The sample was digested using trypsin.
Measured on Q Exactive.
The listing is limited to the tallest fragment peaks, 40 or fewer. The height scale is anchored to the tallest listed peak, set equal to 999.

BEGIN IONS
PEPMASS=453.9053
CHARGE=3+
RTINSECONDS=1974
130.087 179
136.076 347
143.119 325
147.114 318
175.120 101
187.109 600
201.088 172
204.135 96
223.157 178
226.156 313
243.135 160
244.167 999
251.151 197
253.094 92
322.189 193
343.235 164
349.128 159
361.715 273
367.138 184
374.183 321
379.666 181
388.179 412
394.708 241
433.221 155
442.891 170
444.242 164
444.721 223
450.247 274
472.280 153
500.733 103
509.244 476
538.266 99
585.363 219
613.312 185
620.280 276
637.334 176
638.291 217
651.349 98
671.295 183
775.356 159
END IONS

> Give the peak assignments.
130.087 y1-NH3, 147.114 y1, 223.157 internal HI-CO, 226.156 y2-H2O, 243.135 internal LE, 244.167 y2, 251.151 internal HI, 253.094 internal DH, 322.189 internal AHL, 343.235 y3, 349.128 b3-H2O, 361.715 y6(2+), 367.138 b3, 379.666 b7-NH3(2+), 388.179 b7(2+), 444.721 b8(2+), 472.280 y4, 500.733 b9-NH3(2+), 509.244 b9(2+), 585.363 y5, 620.280 b6-H2O, 638.291 b6, 775.356 b7

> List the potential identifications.
NDHISAHLEVPK (0.99)

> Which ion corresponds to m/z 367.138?
The ion b3 accounts for m/z 367.138: the first 3 residues (NDH), charge 1+.

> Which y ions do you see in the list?
y1, y2, y3, y4, y5 and y6.